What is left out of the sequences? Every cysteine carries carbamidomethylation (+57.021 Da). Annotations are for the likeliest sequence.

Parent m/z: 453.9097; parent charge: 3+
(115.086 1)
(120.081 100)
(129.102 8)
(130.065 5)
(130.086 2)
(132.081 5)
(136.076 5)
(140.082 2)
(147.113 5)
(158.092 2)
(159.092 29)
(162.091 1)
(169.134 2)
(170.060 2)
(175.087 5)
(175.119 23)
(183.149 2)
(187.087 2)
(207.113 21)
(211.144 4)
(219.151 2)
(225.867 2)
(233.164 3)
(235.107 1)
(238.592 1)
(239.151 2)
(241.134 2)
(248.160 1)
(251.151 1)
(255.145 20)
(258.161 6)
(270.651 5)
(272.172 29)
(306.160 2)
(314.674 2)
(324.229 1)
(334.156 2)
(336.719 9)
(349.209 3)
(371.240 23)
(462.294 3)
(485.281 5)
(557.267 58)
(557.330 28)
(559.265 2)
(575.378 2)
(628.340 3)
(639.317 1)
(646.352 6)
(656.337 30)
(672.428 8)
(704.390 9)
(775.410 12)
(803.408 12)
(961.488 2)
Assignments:
175.119	y1 +R
272.172	y2 +P
371.240	y3 +V
704.390	y5 +FW
557.267	b5
656.337	b6 +V
803.408	b7 +F
158.092	y1-NH3
255.145	y2-NH3
270.651	y4-NH3 2+
239.151	b2-NH3
120.081	b2-NH3 2+
639.317	b6-NH3
628.340	a6
775.410	a7
306.160	int FW-CO
334.156	int FW
159.092	Imm-W
Leading candidate: VREGDVFWVPR (prob. 99%)
Modifications: none
Monoisotopic mass: 1358.7095 Da
Precursor mass error: -1.7 ppm
Backbone bonds with an ion: 6 of 10
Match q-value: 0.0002
Residues the ladder does not order: V1-D5

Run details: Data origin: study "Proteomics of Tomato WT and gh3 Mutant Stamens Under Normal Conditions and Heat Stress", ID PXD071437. Source species: Solanum lycopersicum. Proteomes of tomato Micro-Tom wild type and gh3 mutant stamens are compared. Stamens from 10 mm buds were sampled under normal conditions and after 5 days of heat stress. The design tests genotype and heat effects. Peptides were produced with trypsin as the protease. Which instrument? Q Exactive.